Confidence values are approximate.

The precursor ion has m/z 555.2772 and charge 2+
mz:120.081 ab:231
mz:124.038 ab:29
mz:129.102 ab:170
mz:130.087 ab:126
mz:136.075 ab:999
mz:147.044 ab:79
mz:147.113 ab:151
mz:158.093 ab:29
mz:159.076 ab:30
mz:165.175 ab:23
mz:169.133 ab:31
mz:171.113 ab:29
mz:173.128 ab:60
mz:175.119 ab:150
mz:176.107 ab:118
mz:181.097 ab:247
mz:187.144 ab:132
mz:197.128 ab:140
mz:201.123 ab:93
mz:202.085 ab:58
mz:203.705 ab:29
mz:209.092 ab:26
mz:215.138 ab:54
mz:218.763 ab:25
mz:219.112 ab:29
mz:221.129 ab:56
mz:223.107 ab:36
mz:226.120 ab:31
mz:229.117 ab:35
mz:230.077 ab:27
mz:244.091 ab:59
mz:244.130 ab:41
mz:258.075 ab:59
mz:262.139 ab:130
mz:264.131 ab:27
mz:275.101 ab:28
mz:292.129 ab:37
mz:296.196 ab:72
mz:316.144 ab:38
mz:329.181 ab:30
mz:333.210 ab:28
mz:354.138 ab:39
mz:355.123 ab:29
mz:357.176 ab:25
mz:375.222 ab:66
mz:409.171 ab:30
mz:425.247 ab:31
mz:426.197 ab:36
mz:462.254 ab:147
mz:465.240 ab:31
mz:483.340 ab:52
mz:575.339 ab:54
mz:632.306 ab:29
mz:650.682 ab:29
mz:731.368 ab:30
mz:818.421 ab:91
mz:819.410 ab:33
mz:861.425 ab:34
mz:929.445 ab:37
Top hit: YQGADISIDK
Confidence in the match: near certain
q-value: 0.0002
Protein match: 4-diphosphocytidyl-2-C-methyl-D-erythritol kinase (ispE, B4EVR4)
Protein positions: 87-96
Peak labels: y1 (147.113) | y2 (262.139) | y3 (375.222) | y4 (462.254) | y5 (575.339) | y8 (818.421) | b2 (292.129) | y1-18 (129.102) | y1-17 (130.087) | y2-18 (244.130) | b2-17 (275.101) | a2 (264.131) | internal-IS-28 (173.128) | internal-IS (201.123) | internal-DI (229.117) | internal-GAD (244.091) | internal-GADI (357.176) | Y immonium (136.075)

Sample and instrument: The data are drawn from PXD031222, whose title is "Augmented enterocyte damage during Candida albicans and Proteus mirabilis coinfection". Species listed for the study: Candida albicans and Proteus mirabilis HI4320. Sample details: strain: HI4320; medium: KBM cell culture medium; treatment: none (unconditioned medium); time: 5 h. The proteins had been digested by trypsin. Recorded on Q Exactive HF.